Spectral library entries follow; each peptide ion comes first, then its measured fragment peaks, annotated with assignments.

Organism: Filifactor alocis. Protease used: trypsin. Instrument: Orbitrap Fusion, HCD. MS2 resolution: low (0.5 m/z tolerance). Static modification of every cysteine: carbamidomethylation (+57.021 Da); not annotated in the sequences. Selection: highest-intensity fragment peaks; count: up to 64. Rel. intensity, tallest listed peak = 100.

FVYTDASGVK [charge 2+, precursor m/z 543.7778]
143.11	8	?
147.09	11	y1+
175.08	16	?
186.16	8	?
193.03	17	?
201.05	54	?
214.16	10	?
219.15	98	a2+
220.11	13	?
229.03	21	b2-H2O+ or y2-NH3+
237.17	7	?
243.02	10	?
244.13	7	?
247.10	24	b2+
248.32	6	?
249.14	24	?
265.06	7	?
277.15	9	?
282.22	9	?
283.19	8	?
286.16	32	y3-NH3+
303.18	9	y3+
315.20	6	?
342.08	24	?
343.25	12	?
345.24	7	?
371.21	8	?
391.05	12	?
407.07	10	?
407.83	6	?
410.17	6	b3+
430.26	51	?
442.71	6	?
461.14	23	y5+
462.33	8	y5+ M+1
475.04	6	?
486.95	11	?
495.59	6	?
499.72	8	?
521.83	8	?
531.38	7	?
571.05	6	?
575.56	6	?
576.21	41	y6+
577.08	14	y6+ M+1
676.19	8	?
677.29	40	y7+
678.31	11	y7+ M+1
687.07	7	?
688.59	6	?
689.37	39	?
713.41	6	?
737.47	10	?
789.30	7	?
802.37	11	?
822.33	6	y8-H2O+
840.30	100	y8+
841.34	27	b8+
859.43	53	?
860.35	6	?
876.34	6	?
972.38	7	?
1039.42	8	?
1040.35	7	?
Estimated confidence: almost certain, 99%